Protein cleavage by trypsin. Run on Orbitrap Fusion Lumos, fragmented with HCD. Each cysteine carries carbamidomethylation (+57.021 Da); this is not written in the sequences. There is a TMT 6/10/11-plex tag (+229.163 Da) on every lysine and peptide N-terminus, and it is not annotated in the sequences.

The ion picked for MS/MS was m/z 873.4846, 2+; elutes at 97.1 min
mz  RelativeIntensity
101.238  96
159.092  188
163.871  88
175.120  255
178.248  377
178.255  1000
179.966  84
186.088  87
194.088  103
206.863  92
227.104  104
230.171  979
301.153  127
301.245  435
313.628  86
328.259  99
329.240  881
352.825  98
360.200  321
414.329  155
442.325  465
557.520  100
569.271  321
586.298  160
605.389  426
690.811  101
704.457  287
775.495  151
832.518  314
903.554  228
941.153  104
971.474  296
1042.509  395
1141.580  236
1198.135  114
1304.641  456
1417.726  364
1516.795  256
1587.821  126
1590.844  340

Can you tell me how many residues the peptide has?
It has 14 residues.

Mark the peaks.
immonium W at 159.092, y1 at 175.120, internal GQ at 186.088, internal PE at 227.104, intact tag at 230.171, a1 at 301.245, b1 at 329.240, y3 at 360.200, a2 at 414.329, b2 at 442.325, y5-17 at 569.271, y5 at 586.298, b3 at 605.389, b4 at 704.457, b5 at 775.495, b6 at 832.518, b7 at 903.554, y9 at 971.474, y10 at 1042.509, y11 at 1141.580, y12 at 1304.641, y13 at 1417.726

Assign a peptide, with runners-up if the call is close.
* VIYVAGAWAPEGQR | 99%

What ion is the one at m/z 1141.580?
You are looking at y11 at m/z 1141.580, which corresponds to the last 11 residues (VAGAWAPEGQR), charge 1+.

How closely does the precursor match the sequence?
The computed m/z is 873.4804; the error is therefore +4.8 ppm.

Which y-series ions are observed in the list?
y1, y3, y5, y9, y10, y11, y12 and y13.

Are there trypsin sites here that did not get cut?
No missed cleavages.